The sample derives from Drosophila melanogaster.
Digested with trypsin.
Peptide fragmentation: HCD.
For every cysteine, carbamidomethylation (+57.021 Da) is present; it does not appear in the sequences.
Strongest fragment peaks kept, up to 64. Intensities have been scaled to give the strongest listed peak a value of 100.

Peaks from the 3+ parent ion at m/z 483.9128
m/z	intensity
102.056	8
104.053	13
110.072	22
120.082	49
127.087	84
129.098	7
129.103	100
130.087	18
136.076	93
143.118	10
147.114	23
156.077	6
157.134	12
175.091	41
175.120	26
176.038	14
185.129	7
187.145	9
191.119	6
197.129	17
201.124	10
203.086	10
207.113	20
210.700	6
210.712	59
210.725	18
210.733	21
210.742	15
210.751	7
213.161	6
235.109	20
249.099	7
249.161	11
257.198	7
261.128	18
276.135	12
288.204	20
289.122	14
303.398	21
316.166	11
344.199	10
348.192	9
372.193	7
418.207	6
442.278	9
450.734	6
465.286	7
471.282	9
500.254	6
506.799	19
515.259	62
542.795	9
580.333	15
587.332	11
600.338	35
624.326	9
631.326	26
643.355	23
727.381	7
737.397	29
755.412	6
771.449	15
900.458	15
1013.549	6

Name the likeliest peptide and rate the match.
AMYAIYHGPEGLK
Probability: 99%

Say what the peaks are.
y1 at 147.11, y6 at 600.34, y7 at 737.40, y8 at 900.46, y8++ at 450.73, y9 at 1013.55, y10++ at 542.80, y11++ at 624.33, b2 at 203.09, y1-H2O at 129.10, y1-NH3 at 130.09, a2 at 175.09, internal YAI at 348.19, imm(E) at 102.06, imm(M) at 104.05, imm(H) at 110.07, imm(Y) at 136.08

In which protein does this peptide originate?
Glycine cleavage system P protein (Gldc, Q9VH09), residues 367 to 379.